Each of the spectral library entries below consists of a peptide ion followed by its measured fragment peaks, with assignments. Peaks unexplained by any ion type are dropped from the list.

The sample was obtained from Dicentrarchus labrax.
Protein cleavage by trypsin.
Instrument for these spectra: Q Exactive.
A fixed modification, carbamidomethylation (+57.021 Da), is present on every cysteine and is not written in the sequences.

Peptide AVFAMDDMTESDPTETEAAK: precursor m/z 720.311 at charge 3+
171.113=37.13(b(2)+) 175.090=14.50(int. AM-CO) 191.118=10.59(int. FA-CO) 201.124=12.73(y(2)-NH3+) 203.085=10.21(int. AM)
203.102=11.49(int. TE-CO) 213.087=11.04(int. DP) 219.113=13.11(int. FA) 231.097=18.37(int. TE) 289.187=10.72(y(3)+)
318.181=23.95(b(3)+) 362.101=15.59(int. MDD) 389.217=15.15(b(4)+) 423.713=27.00(y(8)++) 519.277=21.48(y(5)+)
648.319=17.15(y(6)+) 749.368=27.03(y(7)+) 750.311=10.38(b(7)+) 828.408=19.35(y(8)-H2O+) 846.419=100.00(y(8)+)
961.449=11.34(y(9)+) 1048.477=22.72(y(10)+) 1177.529=9.15(y(11)+)
Match probability: 0.99

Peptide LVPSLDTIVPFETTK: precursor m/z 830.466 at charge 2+
120.081=12.26(immonium F) 129.102=8.00(y(1)-H2O+) 130.086=7.23(y(1)-NH3+) 147.113=9.66(y(1)+) 157.097=19.20(int. PS-CO)
167.081=13.94(int. PS-H2O) 173.129=9.28(int. SL-CO) 185.092=33.45(int. PS) 185.165=23.21(a(2)+) 187.144=7.54(int. TI-CO)
201.123=9.08(int. SL) 213.160=9.51(b(2)+) 215.139=9.47(int. TI) 217.082=6.34(int. DT) 280.166=18.46(int. PSL-H2O)
298.176=9.62(int. PSL) 312.155=6.83(int. LDT-H2O) 330.165=6.55(int. LDT) 349.208=10.44(y(3)+) 374.170=7.52(int. PFE)
413.203=35.52(int. PSLD) 514.251=8.70(int. PSLDT) 627.336=12.46(int. PSLDTI) 704.362=6.34(y(6)-H2O+) 722.371=100.00(y(6)+)
726.402=9.10(b(7)+) 821.440=50.10(y(7)+) 934.524=19.71(y(8)+) 1035.573=16.25(y(9)+) 1150.598=22.51(y(10)+)
1263.684=8.22(y(11)+) 1350.719=7.97(y(12)+)
Match probability: 0.99

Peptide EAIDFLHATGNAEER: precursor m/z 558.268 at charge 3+
120.081=100.00(immonium F) 173.092=24.00(a(2)+) 175.119=37.62(y(1)+) 183.077=19.15(b(2)-H2O+) 201.087=15.71(b(2)+)
201.123=12.60(int. ID-CO) 209.103=16.33(int. HA) 229.118=21.74(int. ID) 235.108=14.79(int. DF-CO) 251.150=15.66(int. LH)
263.102=12.08(int. DF) 304.162=27.66(y(2)+) 483.721=9.99(y(9)-H2O++) 492.728=37.21(y(9)++) 504.241=12.16(y(4)+)
513.246=13.72(int. DFLH) 675.304=27.61(y(6)+) 680.315=19.21(y(12)++) 776.352=49.05(y(7)+) 830.368=9.88(y(8)-NH3+)
847.390=88.82(y(8)+) 984.444=31.79(y(9)+)
Match probability: 0.99